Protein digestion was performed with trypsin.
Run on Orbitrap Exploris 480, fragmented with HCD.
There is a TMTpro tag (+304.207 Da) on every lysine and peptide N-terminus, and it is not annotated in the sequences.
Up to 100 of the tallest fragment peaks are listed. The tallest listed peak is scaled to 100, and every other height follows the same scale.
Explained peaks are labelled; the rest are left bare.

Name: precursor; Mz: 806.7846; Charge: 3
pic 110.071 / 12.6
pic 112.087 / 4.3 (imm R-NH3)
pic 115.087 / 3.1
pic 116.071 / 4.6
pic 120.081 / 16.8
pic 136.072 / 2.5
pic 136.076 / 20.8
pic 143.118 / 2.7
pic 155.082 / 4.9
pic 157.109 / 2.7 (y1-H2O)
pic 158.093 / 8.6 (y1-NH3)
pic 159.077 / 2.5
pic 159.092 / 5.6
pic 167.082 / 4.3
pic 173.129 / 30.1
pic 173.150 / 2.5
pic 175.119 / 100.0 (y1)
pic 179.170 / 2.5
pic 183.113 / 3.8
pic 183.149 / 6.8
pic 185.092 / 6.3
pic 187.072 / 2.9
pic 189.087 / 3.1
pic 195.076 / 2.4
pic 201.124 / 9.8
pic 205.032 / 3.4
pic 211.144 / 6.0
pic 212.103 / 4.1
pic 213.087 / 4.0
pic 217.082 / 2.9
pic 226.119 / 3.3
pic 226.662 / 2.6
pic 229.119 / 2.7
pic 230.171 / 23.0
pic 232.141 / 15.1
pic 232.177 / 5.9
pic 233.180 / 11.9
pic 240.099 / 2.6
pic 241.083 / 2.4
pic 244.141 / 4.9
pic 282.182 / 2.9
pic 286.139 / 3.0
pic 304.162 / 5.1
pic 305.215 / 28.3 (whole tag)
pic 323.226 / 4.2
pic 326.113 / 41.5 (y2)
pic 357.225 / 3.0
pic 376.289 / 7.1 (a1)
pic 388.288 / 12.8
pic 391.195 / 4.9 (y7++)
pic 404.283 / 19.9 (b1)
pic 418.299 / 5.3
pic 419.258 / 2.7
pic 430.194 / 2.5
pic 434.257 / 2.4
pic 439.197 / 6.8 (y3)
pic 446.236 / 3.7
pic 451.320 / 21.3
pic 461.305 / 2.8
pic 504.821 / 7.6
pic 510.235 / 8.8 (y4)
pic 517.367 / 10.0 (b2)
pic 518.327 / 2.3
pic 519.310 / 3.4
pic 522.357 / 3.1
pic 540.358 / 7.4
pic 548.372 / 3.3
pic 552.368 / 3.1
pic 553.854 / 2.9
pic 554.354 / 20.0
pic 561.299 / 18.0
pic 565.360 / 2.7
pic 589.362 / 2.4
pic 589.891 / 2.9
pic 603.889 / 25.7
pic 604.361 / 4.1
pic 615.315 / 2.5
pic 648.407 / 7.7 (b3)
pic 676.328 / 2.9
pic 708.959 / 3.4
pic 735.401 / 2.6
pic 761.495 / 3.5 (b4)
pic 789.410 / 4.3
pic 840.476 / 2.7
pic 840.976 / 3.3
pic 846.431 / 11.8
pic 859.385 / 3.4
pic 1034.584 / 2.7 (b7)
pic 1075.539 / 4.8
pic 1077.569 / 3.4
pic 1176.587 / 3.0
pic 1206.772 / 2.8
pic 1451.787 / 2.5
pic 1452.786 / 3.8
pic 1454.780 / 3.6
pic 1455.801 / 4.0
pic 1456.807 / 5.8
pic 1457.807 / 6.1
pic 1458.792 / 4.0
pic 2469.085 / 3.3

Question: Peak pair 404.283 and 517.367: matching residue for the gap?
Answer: The step is 113.084; leucine or isoleucine (L/I) has residue mass 113.084 and matches it.

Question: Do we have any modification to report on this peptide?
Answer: Yes. On the peptide: trioxidation on C16.

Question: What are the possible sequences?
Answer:
1. VIMITGDNKGTAVAIC(triox)R [90%]

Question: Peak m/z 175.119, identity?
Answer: At m/z 175.119 the ion is y1, which denotes the last residue (R), charge 1+.

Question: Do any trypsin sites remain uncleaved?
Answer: 1 (after K9).